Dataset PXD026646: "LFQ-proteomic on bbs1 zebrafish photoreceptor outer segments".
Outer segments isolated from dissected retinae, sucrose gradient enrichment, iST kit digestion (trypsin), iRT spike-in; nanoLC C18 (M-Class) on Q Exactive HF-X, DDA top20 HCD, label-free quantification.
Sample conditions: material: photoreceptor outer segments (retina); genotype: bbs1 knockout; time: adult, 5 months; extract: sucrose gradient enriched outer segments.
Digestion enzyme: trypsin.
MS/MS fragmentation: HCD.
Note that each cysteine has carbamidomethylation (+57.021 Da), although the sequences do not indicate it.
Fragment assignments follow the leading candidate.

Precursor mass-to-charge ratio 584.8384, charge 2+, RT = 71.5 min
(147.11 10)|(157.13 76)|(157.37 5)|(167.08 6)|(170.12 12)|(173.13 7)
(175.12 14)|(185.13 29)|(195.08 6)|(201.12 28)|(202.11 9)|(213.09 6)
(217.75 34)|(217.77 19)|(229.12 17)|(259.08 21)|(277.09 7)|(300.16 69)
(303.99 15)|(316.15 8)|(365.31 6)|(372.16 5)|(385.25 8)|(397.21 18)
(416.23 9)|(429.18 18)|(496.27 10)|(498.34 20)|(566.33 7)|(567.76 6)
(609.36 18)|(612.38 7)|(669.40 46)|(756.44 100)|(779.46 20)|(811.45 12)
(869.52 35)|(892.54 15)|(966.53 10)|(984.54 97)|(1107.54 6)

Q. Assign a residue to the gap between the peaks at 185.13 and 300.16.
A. Difference 115.03, in line with aspartate (D) (residue mass 115.03).

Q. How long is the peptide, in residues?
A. 11 residues.

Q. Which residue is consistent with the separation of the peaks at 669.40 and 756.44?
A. The step is 87.04; serine (S) has residue mass 87.03 and matches it.

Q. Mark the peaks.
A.
a2: 157.13
int. LS-CO: 173.13
y1: 175.12
b2: 185.13
int. LS: 201.12
int. ID: 229.12
b3: 300.16
int. DLS: 316.15
y4: 498.34
y5: 612.38
y6: 669.40
y7: 756.44
y8: 869.52
y9-H2O: 966.53
y9: 984.54

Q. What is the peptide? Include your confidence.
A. AIDLSGNPILR
Estimated confidence: near certain
Probable co-eluting peptide: EM[Oxidation]LGILVSYK/2 at m/z 584.82, with y1 147.11, b2 277.09, y3 397.21, y4 496.27, y5 609.36, y7 779.46